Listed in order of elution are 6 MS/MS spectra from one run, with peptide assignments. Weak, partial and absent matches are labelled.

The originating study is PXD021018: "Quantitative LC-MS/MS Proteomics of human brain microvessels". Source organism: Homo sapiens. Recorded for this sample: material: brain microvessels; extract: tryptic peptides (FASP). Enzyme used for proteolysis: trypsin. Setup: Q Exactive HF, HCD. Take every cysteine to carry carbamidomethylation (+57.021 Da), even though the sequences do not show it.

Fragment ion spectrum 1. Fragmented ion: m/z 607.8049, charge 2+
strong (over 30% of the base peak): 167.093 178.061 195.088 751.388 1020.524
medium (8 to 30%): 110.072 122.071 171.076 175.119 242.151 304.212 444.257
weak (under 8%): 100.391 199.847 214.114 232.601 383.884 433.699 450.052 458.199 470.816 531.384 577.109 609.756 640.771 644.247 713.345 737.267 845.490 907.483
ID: GHP(ox)GVP(ox)GHP(ox)GVR
Conf.: weak
Fragment ions:
175.119,y1
444.257,y4
751.388,y7
907.483,y9
1020.524,y10
195.088,b2
433.699,b9-18^2+
167.093,a2
171.076,internal P(ox)G
110.072,imm(H)

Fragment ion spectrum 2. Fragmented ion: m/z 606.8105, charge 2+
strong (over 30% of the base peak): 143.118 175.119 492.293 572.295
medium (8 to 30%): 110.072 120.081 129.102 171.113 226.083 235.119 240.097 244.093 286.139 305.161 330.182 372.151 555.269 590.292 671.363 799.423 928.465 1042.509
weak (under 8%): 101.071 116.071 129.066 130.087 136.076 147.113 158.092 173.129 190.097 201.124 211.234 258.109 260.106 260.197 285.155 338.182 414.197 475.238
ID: GLNEQVPHYR
Conf.: very strong
Fragment ions:
175.119,y1
338.182,y2
475.238,y3
572.295,y4
671.363,y5
799.423,y6
928.465,y7
1042.509,y8
171.113,b2
285.155,b3
414.197,b4
158.092,y1-17
555.269,y4-17
143.118,a2
226.083,internal NE-18
235.119,internal PH
240.097,internal EQ-18
244.093,internal NE
258.109,internal EQ
372.151,internal NEQ
101.071,imm(Q)
110.072,imm(H)
136.076,imm(Y)

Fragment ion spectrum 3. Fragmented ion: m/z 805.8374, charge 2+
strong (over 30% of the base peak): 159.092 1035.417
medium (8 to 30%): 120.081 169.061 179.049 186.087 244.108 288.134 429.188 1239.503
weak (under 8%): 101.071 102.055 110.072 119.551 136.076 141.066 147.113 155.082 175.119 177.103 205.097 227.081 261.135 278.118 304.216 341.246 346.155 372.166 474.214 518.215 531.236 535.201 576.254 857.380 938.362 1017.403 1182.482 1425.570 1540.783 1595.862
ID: GQWGFPSCRPCVC
Conf.: very strong
Fragment ions:
179.049,y1
278.118,y2
535.201,y4
938.362,y7
1035.417,y8
518.215,y8^2+
1182.482,y9
1239.503,y10
1425.570,y11
186.087,b2
372.166,b3
429.188,b4
576.254,b5
1017.403,y8-18
169.061,b2-17
177.103,internal GF-28
205.097,internal GF
244.108,internal WG
101.071,imm(Q)
120.081,imm(F)
159.092,imm(W)

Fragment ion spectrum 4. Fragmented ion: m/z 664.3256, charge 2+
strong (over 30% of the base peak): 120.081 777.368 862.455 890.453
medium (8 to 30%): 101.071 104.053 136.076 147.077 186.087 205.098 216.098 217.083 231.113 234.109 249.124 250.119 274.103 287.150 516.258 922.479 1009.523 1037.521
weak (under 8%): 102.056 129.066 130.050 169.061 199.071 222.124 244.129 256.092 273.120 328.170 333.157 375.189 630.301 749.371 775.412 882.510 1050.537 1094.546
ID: NYQFDFLRPQ
Conf.: strong
Fragment ions:
147.077,y1
244.129,y2
775.412,y6
922.479,y7
1050.537,y8
129.066,y1-18
130.050,y1-17
250.119,a2
101.071,imm(Q)
120.081,imm(F)
136.076,imm(Y)

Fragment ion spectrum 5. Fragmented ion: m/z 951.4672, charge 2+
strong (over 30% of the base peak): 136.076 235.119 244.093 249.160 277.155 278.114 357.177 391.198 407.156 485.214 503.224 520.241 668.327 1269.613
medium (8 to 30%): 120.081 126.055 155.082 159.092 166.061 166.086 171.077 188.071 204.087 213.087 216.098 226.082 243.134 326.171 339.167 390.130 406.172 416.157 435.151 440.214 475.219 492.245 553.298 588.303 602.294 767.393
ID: IYNEIPDINLDVPHSY
Conf.: strong
Fragment ions:
406.172,y3
503.224,y4
602.294,y5
1269.613,y11
277.155,b2
391.198,b3
520.241,b4
485.214,y4-18
249.160,a2
492.245,a4
326.171,internal IPD
339.167,internal NEI-18
357.177,internal NEI
407.156,internal YNE
440.214,internal PDIN
553.298,internal PDINL
668.327,internal PDINLD
136.076,imm(Y)

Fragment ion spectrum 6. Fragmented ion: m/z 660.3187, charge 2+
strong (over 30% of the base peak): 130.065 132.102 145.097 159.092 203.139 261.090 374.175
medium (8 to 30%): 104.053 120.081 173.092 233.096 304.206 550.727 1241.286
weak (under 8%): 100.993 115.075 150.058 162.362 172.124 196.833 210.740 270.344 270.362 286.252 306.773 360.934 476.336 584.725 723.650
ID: MEILDNNWTAL
Conf.: moderate
Fragment ions:
132.102,y1
203.139,y2
261.090,b2
374.175,b3
233.096,a2
145.097,internal TA-28
173.092,internal TA
104.053,imm(M)
159.092,imm(W)